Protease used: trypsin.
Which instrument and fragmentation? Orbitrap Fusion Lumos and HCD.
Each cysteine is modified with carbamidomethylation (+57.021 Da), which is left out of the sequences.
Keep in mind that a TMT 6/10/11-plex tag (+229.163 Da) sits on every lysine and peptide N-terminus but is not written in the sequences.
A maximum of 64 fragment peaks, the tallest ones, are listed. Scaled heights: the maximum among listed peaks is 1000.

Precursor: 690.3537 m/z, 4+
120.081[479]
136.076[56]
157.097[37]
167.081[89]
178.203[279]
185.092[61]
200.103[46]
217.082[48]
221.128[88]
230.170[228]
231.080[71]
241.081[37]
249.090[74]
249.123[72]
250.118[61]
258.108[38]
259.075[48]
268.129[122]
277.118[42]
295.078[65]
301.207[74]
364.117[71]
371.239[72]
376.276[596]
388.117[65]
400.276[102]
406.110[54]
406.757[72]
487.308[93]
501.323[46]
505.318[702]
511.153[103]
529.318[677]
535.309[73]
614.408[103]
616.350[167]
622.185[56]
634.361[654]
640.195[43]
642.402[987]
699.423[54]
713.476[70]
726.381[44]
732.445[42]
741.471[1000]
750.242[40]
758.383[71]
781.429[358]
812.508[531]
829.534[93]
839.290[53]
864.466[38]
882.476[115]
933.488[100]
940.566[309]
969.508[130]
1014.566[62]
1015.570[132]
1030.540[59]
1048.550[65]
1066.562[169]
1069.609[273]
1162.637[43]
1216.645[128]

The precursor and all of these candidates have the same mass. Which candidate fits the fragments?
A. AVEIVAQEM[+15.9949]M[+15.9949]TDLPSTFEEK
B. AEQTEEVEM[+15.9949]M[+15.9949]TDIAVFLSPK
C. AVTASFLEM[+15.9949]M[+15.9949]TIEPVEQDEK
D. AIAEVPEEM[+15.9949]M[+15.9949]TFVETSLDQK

The answer is AVEIVAQEM[+15.9949]M[+15.9949]TDLPSTFEEK, option A. b and y ions matched in the spectrum: 16 for A, 2 for B, 5 for C and 3 for D.

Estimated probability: 0.99
Assigned peaks: 741.47 b5, 642.40 b4, 505.32 y2, 529.32 b3, 634.36 y3, 376.28 y1, 812.51 b6, 120.08 immonium F, 781.43 y4, 940.57 b7, 1069.61 b8, 230.17 intact tag, 1066.56 y7, 616.35 y3-H2O, 969.51 y6, 1216.65 b9, 882.48 y5, 614.41 a4, 511.15 internal M[+15.9949]M[+15.9949]TD, 400.28 b2, 487.31 y2-H2O, 167.08 internal PS-H2O, 221.13 internal TF-CO, 301.21 b1, 249.09 internal M[+15.9949]T, 249.12 internal TF, 231.08 internal M[+15.9949]T-H2O, 364.12 internal M[+15.9949]TD, 713.48 a5, 1048.55 y7-H2O, 295.08 internal M[+15.9949]M[+15.9949], 185.09 internal PS, 217.08 internal TD, 501.32 a3, 200.10 internal AQ, 277.12 internal FE, 258.11 internal QE, 864.47 y5-H2O, 157.10 internal PS-CO